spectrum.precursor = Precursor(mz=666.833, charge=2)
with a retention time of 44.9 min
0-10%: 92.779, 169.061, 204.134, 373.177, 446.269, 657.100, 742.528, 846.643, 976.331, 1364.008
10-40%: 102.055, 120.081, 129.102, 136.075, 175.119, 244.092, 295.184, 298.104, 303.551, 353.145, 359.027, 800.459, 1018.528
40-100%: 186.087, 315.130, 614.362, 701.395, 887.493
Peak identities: 175.12 y1 +R | 446.27 y4 +SLA | 614.36 y6 +PA | 701.40 y7 +S | 800.46 y8 +V | 887.49 y9 +S | 1018.53 y10 +M | 186.09 b2 +AN | 315.13 b3 +E | 169.06 b2-NH3 | 298.10 b3-NH3 | 244.09 internal NE | 102.06 imm(E)
Rank 1: ANEMSVSPASLAR (0.99)
Modifications: none | Share of listed intensity explained: 77% | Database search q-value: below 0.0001 | Organism: Bos taurus | Residues whose order the peaks leave open: A1-N2, P8-A9, S10-A12

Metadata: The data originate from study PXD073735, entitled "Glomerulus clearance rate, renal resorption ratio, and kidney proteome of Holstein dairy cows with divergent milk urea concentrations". Sample: Bos taurus. The sample: strain: German Holstein; material: kidney cortex and medulla; medium: total mixed ration, 15% crude protein. Protein cleavage by trypsin. Instrument for these spectra: Q Exactive HF.